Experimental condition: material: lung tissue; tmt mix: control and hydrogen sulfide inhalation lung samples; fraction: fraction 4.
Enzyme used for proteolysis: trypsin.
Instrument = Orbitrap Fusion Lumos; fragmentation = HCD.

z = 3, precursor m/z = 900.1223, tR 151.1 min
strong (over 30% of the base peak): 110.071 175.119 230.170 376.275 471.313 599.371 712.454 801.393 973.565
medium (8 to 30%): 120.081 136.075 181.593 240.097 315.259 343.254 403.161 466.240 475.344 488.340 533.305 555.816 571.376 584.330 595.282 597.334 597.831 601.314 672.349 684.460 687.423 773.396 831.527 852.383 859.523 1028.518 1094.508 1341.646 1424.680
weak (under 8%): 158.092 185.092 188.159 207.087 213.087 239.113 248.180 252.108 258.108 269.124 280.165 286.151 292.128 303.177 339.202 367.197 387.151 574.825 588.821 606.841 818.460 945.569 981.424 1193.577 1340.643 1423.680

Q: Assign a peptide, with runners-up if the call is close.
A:
  (tmt)-LQQLFNHTM(ox)FVLEQEEYQR | secure

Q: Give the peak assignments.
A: 110.071 -> immonium H | 120.081 -> immonium F | 136.075 -> immonium Y | 158.092 -> y1-17 | 175.119 -> y1 | 230.170 -> whole tag | 239.113 -> internal HT | 240.097 -> internal EQ-18 | 252.108 -> internal NH | 258.108 -> internal EQ | 286.151 -> y2-17 | 292.128 -> internal YQ | 303.177 -> y2 | 315.259 -> a1 | 343.254 -> b1 | 387.151 -> internal EQE | 466.240 -> y3 | 471.313 -> b2 | 555.816 -> b7(2+) | 571.376 -> a3 | 595.282 -> y4 | 597.334 -> b8-18(2+) | 597.831 -> b8-17(2+) | 599.371 -> b3 | 684.460 -> a4 | 712.454 -> b4 | 831.527 -> a5 | 852.383 -> y6 | 859.523 -> b5 | 945.569 -> a6 | 973.565 -> b6 | 981.424 -> y7 | 1094.508 -> y8 | 1193.577 -> y9 | 1340.643 -> y10 | 1341.646 -> y10 M+1 | 1423.680 -> y11-64 | 1424.680 -> y11-64 M+1

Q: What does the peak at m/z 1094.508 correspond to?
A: You are looking at y8 at m/z 1094.508, which corresponds to the last 8 residues (LEQEEYQR), charge 1+.

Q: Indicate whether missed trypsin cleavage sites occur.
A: No missed sites.

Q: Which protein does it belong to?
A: Myosin heavy chain 14 (MYH14, I3LIE3), residues 511 to 529.